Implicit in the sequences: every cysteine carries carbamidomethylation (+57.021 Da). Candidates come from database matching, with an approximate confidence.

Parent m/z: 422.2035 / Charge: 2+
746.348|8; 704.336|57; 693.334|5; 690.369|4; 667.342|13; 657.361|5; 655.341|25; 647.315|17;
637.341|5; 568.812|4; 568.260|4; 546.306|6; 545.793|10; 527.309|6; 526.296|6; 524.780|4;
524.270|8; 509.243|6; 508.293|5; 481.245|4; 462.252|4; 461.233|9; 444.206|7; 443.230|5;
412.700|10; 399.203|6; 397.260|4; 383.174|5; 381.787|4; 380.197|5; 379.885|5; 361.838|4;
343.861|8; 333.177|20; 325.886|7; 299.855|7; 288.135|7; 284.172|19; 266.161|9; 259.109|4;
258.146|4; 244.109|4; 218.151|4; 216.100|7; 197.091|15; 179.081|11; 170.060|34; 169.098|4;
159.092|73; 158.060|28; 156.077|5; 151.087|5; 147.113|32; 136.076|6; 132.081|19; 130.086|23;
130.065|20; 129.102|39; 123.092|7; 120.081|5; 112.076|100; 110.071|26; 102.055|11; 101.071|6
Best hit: (ac)-PGWQGEK
Assignment confidence: 0.99
Chemical formula: C38H54N10O12
Mass error: +0.2 ppm
Bond coverage: 6 of 6
Protein: Vitamin K-dependent protein S (PROS1, P07225)
Organism: Homo sapiens
Measured neutral mass: 842.392 Da
Order not fixed by the main ion series: none
Assignments:
147.113 y1
333.177 y3
461.233 y4
647.315 y5
704.336 y6
197.091 b2
383.174 b3
568.260 b5
129.102 y1-H2O
130.086 y1-NH3
258.146 y2-H2O
443.230 y4-H2O
444.206 y4-NH3
179.081 b2-H2O
112.076 a1
169.098 a2
244.109 int. GW
101.071 Q immonium
102.055 E immonium
159.092 W immonium

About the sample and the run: Organism(s): Homo sapiens. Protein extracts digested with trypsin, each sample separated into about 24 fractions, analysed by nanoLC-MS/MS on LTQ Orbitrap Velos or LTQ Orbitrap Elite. Proteins were proteolysed with trypsin. How were the ions fragmented? By HCD.